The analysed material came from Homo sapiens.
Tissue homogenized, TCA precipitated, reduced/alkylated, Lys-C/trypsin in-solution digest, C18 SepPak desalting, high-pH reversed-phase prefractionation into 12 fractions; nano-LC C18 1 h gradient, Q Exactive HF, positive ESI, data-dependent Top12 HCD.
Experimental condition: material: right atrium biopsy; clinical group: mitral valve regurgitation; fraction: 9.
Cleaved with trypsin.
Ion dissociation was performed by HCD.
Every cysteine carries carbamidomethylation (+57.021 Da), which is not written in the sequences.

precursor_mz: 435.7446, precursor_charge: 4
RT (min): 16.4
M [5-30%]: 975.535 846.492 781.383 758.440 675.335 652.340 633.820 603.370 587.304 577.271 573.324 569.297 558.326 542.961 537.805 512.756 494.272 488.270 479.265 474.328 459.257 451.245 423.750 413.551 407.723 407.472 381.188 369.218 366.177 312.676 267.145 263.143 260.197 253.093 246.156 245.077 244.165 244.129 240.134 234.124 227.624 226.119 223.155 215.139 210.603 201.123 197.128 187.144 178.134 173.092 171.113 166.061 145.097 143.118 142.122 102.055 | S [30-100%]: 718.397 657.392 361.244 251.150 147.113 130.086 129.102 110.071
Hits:
1) LHDKTAVEKDEITLK, 0.99
Molecular formula: C76H130N20O26
Monoisotopic mass: 1738.9465 Da
Mass error: +1.6 ppm
Cleavages seen: 14 of 14
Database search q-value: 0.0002
Observed mass: 1738.949 Da
Order not shown by the fragments: none
Assignments: {"Imm-E": 102.055, "Imm-H": 110.071, "y1-H2O": 129.102, "y1-NH3": 130.086, "int(AV-CO)": 143.118, "int(TA-CO)": 145.097, "y1": 147.113, "int(AV)": 171.113, "int(TA)": 173.092, "int(IT-CO)": 187.144, "int(IT-H2O)": 197.128, "int(IT)": 215.139, "a2": 223.155, "int(DK)": 244.129, "int(DE)": 245.077, "b2": 251.150, "int(HD)": 253.093, "y2": 260.197, "y3": 361.244, "b3": 366.177, "int(HDK)": 381.188, "y14++++": 407.472, "y14++++ M+1": 407.723, "y7++": 423.750, "y4": 474.328, "y8-H2O++": 479.265, "y8++": 488.270, "b4": 494.272, "y9++": 537.805, "y14+++": 542.961, "b10++": 569.297, "y10++": 573.324, "y5": 603.370, "b11++": 633.820, "y6": 718.397, "y7": 846.492, "y8": 975.535}